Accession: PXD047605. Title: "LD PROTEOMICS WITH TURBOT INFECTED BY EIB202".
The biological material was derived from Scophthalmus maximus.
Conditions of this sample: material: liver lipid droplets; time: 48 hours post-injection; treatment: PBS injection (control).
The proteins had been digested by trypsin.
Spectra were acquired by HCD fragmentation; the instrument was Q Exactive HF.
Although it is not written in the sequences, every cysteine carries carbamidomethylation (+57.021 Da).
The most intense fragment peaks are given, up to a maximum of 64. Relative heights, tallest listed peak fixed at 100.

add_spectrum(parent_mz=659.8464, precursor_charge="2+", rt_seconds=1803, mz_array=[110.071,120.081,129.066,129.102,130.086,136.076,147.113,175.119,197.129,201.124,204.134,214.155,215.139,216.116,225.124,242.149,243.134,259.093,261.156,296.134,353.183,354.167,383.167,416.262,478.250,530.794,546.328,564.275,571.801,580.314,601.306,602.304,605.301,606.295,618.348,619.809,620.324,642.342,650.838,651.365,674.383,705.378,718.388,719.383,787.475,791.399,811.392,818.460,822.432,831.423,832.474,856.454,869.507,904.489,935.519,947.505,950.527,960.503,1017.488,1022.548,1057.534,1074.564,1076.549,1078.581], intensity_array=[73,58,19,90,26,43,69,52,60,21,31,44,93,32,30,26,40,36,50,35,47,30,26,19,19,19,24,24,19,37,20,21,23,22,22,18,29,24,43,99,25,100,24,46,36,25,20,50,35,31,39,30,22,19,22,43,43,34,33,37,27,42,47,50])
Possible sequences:
1. ELEELSLETQK (0.90)
Formula: C56H95N13O23 | Calculated mass: 1317.6664 Da | Error: +9.0 ppm | Matched intensity: 29% | Backbone bonds with an ion: 6 of 10 | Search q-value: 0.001 | Measured neutral mass: 1317.678 Da
Matched peaks: y1-18 = 129.102 | y1-17 = 130.086 | y1 = 147.113 | a2 = 215.139 | b2-18 = 225.124 | b2 = 243.134 | b3-18 = 354.167 | y5 = 618.348 | precursor-18^2+ = 650.838 | y6 = 705.378 | y7 = 818.460 | y8 = 947.505 | y9 = 1076.549
Probably co-isolated: GTHSISLDFVNK [z=2] - y2 = 261.156 | b3 = 296.134 | b4 = 383.167 | b8 = 811.392 | y7 = 822.432 | y8 = 935.519 | y9 = 1022.548 | b10 = 1057.534